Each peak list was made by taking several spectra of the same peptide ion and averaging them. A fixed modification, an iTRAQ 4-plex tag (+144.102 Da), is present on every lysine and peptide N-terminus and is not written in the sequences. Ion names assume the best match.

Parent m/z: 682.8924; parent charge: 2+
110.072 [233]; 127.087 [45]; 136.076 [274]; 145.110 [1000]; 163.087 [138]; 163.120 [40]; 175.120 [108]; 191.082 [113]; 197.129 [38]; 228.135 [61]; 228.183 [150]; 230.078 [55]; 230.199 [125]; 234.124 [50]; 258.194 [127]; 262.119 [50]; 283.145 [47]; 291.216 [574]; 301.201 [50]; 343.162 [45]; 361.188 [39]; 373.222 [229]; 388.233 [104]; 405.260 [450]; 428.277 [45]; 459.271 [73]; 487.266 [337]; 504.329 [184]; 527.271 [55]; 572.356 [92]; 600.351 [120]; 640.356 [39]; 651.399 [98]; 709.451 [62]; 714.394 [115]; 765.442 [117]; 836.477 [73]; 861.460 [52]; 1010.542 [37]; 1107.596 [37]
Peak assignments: 291.216 y1 +K, 405.260 y2 +N, 504.329 y3 +V, 651.399 y4 +F, 765.442 y5 +N, 1107.596 y8 +DNI, 258.194 b1 +I, 373.222 b2 +D, 487.266 b3 +N, 600.351 b4 +I, 714.394 b5 +N, 861.460 b6 +F, 388.233 y2-NH3, 230.199 a1, 459.271 a3, 572.356 a4, 228.135 int NI, 230.078 int DN, 234.124 int NF-CO, 262.119 int NF, 343.162 int DNI, 361.188 int NFV, 145.110 whole tag
Likeliest peptide: IDNINFVNK, confident
Explained intensity: 73%

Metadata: Organism of origin: Plasmodium falciparum. Ions fragmented via HCD.